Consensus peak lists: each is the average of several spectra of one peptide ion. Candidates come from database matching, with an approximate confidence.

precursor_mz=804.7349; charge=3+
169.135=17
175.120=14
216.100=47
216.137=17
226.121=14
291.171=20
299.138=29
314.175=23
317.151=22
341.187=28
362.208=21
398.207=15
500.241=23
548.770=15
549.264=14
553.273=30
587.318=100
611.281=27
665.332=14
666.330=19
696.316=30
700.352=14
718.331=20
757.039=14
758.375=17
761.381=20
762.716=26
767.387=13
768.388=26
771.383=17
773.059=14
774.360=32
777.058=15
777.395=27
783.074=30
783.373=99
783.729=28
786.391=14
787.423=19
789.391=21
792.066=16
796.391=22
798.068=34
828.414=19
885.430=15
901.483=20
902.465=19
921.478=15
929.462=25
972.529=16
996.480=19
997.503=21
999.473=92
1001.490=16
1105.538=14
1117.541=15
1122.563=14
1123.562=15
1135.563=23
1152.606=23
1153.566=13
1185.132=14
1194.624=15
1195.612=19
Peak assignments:
b2: 216.100
y2-H2O: 216.137
y3: 291.171
b3-H2O: 299.138
b3: 317.151
y4: 362.208
b4-H2O: 398.207
b5: 553.273
y6: 587.318
y8: 787.423
y9: 901.483
y18-H2O++: 921.478
y10: 972.529
Best candidate: SQTVHF[+44.9851]QGNPVTVANSIPQAGSK, fairly high, 90%
Formula: C102H162N32O36
Backbone bonds with an ion: 9 of 22
Species: Escherichia coli
Residues the ladder does not order: S1-Q2, V4-H5, F6-V13, S16-I17, P18-Q19, G21-K23

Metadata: Species: Escherichia coli. Dissociation method: HCD.